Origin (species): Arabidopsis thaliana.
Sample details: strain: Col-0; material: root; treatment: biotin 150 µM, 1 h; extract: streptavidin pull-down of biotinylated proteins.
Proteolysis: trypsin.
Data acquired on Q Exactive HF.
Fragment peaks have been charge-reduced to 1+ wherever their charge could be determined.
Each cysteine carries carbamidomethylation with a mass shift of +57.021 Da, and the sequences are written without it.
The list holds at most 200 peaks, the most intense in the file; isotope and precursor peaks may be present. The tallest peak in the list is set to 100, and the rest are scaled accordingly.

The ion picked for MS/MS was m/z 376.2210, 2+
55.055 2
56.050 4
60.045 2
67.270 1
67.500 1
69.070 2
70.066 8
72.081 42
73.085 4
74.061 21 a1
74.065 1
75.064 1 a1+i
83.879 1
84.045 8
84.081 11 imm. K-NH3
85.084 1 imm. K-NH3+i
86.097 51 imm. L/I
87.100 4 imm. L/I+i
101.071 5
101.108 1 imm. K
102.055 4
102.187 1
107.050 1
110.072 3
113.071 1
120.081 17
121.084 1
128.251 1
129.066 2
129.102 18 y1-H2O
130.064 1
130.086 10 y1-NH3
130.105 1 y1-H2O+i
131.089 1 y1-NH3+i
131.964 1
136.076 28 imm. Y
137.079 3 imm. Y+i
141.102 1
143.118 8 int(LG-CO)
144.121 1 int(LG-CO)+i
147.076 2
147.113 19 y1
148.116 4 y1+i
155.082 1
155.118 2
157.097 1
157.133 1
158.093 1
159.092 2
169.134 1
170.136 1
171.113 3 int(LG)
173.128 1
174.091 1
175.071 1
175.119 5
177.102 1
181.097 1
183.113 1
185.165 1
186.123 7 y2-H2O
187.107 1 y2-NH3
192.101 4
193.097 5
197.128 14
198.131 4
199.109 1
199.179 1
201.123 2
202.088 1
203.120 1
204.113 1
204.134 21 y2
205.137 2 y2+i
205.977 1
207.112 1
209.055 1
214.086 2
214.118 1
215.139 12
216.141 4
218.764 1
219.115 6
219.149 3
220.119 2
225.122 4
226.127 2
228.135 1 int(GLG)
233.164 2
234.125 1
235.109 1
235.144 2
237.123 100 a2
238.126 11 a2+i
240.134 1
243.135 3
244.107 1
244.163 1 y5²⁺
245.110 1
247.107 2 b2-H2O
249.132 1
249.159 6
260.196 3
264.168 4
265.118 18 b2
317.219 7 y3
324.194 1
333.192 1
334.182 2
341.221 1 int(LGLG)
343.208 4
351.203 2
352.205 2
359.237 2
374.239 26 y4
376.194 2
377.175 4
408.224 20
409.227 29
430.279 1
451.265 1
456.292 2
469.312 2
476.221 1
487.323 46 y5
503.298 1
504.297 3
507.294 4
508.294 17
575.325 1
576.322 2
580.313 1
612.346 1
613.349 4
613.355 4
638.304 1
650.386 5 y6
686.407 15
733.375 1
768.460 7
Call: TYLGLGK 0.99
Modified residues: none
Molecular formula: C35H58N8O10
Theoretical neutral mass: 750.4276 Da
Explained intensity: 54%
Bond coverage: 6 of 6
Observed mass: 750.427 Da